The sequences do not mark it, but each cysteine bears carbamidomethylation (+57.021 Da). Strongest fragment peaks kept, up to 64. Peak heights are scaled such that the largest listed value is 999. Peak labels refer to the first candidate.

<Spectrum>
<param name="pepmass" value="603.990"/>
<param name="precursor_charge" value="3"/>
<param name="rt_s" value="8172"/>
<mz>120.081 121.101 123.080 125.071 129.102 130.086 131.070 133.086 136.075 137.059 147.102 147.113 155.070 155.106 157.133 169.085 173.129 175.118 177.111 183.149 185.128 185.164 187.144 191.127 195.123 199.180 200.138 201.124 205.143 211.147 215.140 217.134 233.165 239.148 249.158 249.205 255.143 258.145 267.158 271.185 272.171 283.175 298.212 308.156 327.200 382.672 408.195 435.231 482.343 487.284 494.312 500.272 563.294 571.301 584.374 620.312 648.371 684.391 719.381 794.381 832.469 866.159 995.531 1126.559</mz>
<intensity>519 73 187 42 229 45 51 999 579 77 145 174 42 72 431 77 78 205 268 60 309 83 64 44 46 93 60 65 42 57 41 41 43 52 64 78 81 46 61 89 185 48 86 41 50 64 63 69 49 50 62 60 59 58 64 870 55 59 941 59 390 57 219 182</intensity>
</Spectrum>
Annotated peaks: 175.118: y1, 272.171: y2, 435.231: y3, 563.294: y4, 620.312: y5, 719.381: y6, 832.469: y7, 995.531: y8, 1126.559: y9, 185.128: b2, 298.212: b3, 571.301: b6, 684.391: b7, 255.143: y2-NH3, 157.133: a2, 408.195: int. IMY, 136.075: imm Y
Peptide call: AIIASN(deam)IMYIVGQYPR - 0.99
Mods: deamidation on N6; Theoretical neutral mass: 1808.9495 Da; Explained intensity: 50%; Protein match: Exportin-1 (XPO1, O14980); Organism: Homo sapiens; Precursor neutral mass: 1808.948 Da

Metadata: Material from Homo sapiens was analysed. Conditions of this sample: run type: fraction series; strain: HEK293; material: cells; dose: 1 mg peptide; fraction: 06. Enzyme used for proteolysis: trypsin. Which fragmentation method? HCD.